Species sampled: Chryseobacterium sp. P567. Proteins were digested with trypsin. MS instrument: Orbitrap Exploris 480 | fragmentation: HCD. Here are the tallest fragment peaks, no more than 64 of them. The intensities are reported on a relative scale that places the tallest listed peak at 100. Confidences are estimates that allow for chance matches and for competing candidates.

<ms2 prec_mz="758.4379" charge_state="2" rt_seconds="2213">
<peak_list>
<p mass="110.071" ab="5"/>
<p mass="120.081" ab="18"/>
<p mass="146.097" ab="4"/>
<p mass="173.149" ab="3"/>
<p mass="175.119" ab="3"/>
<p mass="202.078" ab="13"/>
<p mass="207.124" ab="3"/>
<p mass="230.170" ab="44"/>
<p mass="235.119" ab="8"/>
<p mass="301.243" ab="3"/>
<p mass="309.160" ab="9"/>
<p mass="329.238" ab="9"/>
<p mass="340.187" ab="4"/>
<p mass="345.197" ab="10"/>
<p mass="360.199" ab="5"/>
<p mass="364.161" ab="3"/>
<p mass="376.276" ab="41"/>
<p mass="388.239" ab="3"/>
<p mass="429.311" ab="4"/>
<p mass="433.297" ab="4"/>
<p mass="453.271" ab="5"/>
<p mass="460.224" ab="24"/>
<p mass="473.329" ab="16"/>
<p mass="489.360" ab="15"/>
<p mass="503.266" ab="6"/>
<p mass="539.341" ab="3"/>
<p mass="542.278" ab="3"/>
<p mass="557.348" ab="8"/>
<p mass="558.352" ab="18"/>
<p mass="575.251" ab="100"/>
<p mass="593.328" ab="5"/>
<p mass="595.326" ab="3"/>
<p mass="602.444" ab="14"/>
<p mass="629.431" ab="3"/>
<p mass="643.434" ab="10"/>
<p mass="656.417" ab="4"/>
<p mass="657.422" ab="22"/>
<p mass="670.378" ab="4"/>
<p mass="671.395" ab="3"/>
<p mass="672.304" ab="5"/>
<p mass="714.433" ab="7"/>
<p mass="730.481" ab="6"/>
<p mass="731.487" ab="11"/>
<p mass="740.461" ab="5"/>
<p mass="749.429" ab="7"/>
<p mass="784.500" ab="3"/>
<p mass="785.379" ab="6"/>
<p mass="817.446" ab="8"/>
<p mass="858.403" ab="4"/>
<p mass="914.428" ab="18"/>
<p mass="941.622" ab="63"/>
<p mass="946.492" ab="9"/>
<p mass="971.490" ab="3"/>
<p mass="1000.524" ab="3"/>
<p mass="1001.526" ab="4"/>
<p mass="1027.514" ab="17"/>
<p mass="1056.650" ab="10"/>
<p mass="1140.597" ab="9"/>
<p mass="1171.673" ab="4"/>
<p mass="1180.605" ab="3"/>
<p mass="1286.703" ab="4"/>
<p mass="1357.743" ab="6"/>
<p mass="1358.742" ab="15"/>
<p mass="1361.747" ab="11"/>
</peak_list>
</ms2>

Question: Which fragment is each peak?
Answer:
mz,ion
376.28,y1 +K[TMT6plex]
489.36,y2 +I
602.44,y3 +L
731.49,y4 +E
941.62,y6 +PI
1056.65,y7 +D
1171.67,y8 +D
345.20,b1 +[TMT6plex]-N[Deamidated]
460.22,b2 +D
575.25,b3 +D
672.30,b4 +P
914.43,b6 +IE
1027.51,b7 +L
1140.60,b8 +I
749.43,precursor-18^2
340.19,internal-PIE
453.27,internal-PIEL
230.17,tag ion

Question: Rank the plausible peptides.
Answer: [TMT6plex]-N[Deamidated]DDPIELIK[TMT6plex]
Conf.: 99%